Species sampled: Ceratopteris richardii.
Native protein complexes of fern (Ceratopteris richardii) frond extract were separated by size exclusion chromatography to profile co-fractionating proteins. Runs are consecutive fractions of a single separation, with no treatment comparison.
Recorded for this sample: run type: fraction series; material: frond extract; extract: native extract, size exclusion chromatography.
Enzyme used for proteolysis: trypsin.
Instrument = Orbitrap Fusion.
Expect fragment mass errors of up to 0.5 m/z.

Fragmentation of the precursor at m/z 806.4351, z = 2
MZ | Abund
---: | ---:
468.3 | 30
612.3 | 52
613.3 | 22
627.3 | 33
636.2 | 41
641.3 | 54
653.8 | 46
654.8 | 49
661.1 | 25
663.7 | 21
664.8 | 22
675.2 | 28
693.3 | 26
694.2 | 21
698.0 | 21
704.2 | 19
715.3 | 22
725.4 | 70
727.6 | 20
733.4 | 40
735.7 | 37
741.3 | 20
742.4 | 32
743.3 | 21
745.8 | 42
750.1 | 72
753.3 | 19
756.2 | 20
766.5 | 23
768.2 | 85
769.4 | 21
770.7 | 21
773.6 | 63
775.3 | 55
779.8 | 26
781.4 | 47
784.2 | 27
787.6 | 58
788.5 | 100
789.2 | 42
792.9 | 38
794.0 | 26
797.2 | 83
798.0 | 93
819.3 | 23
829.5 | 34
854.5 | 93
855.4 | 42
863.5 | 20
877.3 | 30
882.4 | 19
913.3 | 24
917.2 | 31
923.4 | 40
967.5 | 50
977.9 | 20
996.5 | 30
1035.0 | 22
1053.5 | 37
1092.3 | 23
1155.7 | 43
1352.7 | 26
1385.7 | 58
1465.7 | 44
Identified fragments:
468.3: y4
612.3: y6 +SG
725.4: y7 +I
854.5: y8 +E
967.5: y9 +L
1155.7: y11 +ST
1385.7: y13 +DD
693.3: y13^2
750.1: y14^2 +L
1352.7: b13
1465.7: b14 +I
733.4: b14^2
797.2: parent-H2O^2
613.3: y6 iso1
855.4: y8 iso1
What it could be: {"ILDDSTLEISGHAIK": "99%"}
Modifications: none | Chemical formula: C70H118N18O25 | Calculated monoisotopic mass: 1610.8516 Da | Bond coverage: 10 of 14 | Protein's organism: Ceratopteris richardii | Neutral mass: 1610.856 Da | Order not fixed by the main ion series: S5-T6, S10-G11, H12-A13